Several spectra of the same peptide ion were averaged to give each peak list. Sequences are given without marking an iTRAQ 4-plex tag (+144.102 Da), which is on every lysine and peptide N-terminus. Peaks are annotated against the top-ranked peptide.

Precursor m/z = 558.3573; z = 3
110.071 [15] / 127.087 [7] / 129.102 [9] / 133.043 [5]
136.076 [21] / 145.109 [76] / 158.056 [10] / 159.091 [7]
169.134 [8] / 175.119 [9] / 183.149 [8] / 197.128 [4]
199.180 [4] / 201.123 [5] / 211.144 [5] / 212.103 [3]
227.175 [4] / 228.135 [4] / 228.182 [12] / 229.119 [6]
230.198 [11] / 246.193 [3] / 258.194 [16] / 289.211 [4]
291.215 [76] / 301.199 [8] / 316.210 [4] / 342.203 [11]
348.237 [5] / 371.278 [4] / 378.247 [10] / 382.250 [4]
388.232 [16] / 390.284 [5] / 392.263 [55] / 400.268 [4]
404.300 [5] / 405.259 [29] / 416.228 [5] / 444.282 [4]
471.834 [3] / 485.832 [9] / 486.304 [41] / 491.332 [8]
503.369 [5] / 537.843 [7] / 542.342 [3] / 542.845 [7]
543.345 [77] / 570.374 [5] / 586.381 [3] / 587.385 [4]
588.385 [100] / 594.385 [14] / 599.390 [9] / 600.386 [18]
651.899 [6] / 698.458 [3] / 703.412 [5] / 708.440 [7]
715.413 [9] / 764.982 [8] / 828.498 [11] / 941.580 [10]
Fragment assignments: [(291.22, "y1 +K"), (392.26, "y2 +T"), (491.33, "y3 +V"), (588.39, "y4 +P"), (703.41, "y5 +D"), (537.84, "y7^2 +VK"), (594.39, "y8^2 +I"), (651.90, "y9^2 +D"), (708.44, "y10^2 +L"), (258.19, "b1 +L"), (371.28, "b2 +L"), (486.30, "b3 +D"), (599.39, "b4 +I"), (698.46, "b5 +V"), (485.83, "b6^2 +K"), (543.35, "b7^2 +D"), (570.37, "y4-18"), (230.20, "a1"), (169.13, "PV-28 internal"), (197.13, "PV internal"), (201.12, "VT internal"), (229.12, "LD internal"), (342.20, "LDI internal"), (388.23, "KD internal"), (600.39, "DIVK internal"), (145.11, "cleaved tag")]
Assignment: LLDIVKDPVTK - firm, 99%
Modifications: only the fixed ones
Elemental formula: C69[13C]9H137N16[15N]3O20
Monoisotopic mass: 1672.0500 Da
Residues whose order the peaks leave open: none

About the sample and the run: Sample organism: Plasmodium falciparum. Fragment ions were generated by HCD.